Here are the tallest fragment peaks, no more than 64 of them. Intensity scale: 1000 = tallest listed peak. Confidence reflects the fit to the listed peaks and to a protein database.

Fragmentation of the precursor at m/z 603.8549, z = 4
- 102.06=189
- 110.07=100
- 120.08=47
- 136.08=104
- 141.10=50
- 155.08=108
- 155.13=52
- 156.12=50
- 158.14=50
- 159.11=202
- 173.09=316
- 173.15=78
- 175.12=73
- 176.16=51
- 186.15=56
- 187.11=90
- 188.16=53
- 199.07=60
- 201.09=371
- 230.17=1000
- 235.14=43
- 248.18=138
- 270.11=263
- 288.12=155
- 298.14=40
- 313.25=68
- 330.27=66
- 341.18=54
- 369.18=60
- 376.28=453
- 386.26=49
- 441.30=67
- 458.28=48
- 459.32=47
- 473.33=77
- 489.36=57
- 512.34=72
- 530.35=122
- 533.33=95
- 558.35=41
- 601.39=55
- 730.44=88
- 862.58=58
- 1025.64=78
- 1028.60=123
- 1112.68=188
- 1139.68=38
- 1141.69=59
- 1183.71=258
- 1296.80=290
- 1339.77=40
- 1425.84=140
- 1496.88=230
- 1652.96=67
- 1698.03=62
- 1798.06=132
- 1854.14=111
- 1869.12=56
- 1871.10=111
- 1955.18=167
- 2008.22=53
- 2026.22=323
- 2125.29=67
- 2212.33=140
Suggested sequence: AESVATK(+229.16)AELASYK(+229.16)EK(+229.16) (confidence 0.99)
Mods: a TMT 6/10/11-plex tag on K7, a TMT 6/10/11-plex tag on K14 and a TMT 6/10/11-plex tag on K16; Elemental formula: C99[13C]12H185N22[15N]3O33; Calculated mass: 2411.3880 Da; Bond coverage: 13 of 15; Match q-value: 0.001; Protein's organism: Homo sapiens; Measured neutral mass: 2411.390 Da; Stretches of unproven order: A1-E2, K14-E15
Peak annotations: 376.28 y1 | 862.58 y3 | 1025.64 y4 | 1112.68 y5 | 1183.71 y6 | 1296.80 y7 | 1425.84 y8 | 1496.88 y9 | 1854.14 y10 | 1955.18 y11 | 2026.22 y12 | 2125.29 y13 | 2212.33 y14 | 201.09 b2 | 288.12 b3 | 2008.22 y12-H2O | 270.11 b3-H2O | 369.18 b4-H2O | 173.09 a2 | 159.11 internal-SV-CO | 187.11 internal-SV | 441.30 internal-TK(+229.16)-H2O | 459.32 internal-TK(+229.16) | 512.34 internal-ATK(+229.16)-H2O | 530.35 internal-ATK(+229.16) | 558.35 internal-K(+229.16)AE | 601.39 internal-ATK(+229.16)A | 102.06 imm(E) | 136.08 imm(Y) | 230.17 tag ion

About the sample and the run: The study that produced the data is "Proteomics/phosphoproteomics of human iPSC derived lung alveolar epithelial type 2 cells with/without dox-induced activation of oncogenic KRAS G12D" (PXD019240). The sample was prepared from Homo sapiens. Experimental condition: strain: iPSC line with NKX2-1 GFP and SFTPC tdTomato reporters; material: iPSC-derived alveolar epithelial type 2 cells; genotype: doxycycline-inducible KRAS G12D in AAVS1; extract: whole proteome; tmt mix: doxycycline vs vehicle. The peptides come from proteins digested with trypsin. Measurements were performed with Q Exactive HF-X as the instrument. Where isotope peaks gave a fragment's charge, it was converted to its singly charged m/z.